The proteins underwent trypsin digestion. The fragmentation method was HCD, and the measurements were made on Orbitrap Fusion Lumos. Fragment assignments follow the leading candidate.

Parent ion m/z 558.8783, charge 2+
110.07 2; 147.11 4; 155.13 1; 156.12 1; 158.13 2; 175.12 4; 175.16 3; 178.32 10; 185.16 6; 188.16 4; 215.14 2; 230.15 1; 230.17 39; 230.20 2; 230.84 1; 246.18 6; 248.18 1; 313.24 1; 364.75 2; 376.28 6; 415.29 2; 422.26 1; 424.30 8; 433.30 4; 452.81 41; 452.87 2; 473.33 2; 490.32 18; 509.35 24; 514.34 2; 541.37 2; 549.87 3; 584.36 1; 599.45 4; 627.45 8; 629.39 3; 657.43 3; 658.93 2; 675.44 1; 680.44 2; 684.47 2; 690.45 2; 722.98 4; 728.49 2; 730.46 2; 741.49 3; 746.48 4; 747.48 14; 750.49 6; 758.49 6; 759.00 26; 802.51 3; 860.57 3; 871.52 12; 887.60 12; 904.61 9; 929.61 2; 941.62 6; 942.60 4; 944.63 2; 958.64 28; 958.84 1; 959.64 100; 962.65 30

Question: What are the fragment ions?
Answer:
376.28  y1+
433.30  y2+
490.32  y3+
424.30  y4++
904.61  y5+
452.81  y5++
509.35  y6++
627.45  b4+
684.47  b5+
741.49  b6+
415.29  y2-H2O+
185.16  a2+
599.45  a4+
549.87  precursor-H2O++
230.17  whole tag

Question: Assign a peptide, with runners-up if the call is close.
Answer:
1. VIGK[TMT6plex]GGK[TMT6plex], probability 0.98

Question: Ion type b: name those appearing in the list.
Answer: b4, b5 and b6.

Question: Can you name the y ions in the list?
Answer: y1, y2, y3, y4, y5 and y6.

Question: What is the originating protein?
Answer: Heterogeneous nuclear ribonucleoprotein K (HNRNPK, P61978), residues 57 to 63 (shared; other genes: 4).